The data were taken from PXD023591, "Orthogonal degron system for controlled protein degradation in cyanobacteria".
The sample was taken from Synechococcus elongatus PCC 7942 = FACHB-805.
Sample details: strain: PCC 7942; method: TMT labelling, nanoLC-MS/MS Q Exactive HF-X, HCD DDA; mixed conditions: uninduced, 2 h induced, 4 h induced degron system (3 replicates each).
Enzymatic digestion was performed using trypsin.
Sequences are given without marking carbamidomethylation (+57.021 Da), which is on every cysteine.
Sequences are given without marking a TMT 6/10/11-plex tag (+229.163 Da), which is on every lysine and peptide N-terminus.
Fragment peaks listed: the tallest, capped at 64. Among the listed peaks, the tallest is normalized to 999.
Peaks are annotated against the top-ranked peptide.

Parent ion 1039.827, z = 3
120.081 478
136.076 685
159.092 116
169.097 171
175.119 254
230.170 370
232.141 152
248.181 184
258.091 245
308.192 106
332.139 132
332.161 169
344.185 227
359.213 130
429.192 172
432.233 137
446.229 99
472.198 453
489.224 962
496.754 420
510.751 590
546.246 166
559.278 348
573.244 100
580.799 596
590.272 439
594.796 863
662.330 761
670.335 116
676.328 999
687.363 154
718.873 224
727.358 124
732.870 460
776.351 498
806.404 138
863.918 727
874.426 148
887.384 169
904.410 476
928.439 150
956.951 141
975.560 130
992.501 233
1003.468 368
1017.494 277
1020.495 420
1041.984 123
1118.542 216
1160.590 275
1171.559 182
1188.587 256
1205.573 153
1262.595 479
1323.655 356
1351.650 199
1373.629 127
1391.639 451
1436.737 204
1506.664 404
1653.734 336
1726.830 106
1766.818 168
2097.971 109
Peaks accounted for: b10++ 676.328, y4 489.224, b9++ 594.796, b13++ 863.918, imm(Y) 136.076, b7++ 510.751, y6 776.351, y11 1262.595, imm(F) 120.081, y7 904.410, b11++ 732.870, y4-NH3 472.198, y12 1391.639, y5 590.272, b7 1020.495, y13 1506.664, whole tag 230.170, b7-NH3 1003.468, a10 1323.655, b8++ 559.278, y14 1653.734, y8 1017.494, a9 1160.590, b9 1188.587, y1 175.119, int PC 258.091, a7 992.501, b4++ 344.185, y9 1118.542, b10 1351.650, b19++ 1171.559, int PA 169.097, int PAY 332.161, y7-NH3 887.384, y15 1766.818, b4 687.363, y10 1205.573, y2 232.141, b14++ 928.439, b6-NH3 874.426, b15++ 956.951, b12++ 806.404, b1 359.213, y12-H2O 1373.629, b5-NH3 727.358, b17-H2O++ 1041.984, imm(W) 159.092, b4-NH3 670.335, y18 2097.971, b13 1726.830, y5-NH3 573.244, b6++ 446.229
First choice: EGRDGFEPAYLFDEGSTIQWTPCGR [confident]
Mods: only the fixed ones
Calculated mass: 3116.4501 Da
Matched intensity: 84%
Order taken from the database: G2-D4, G5-F6, P22-C23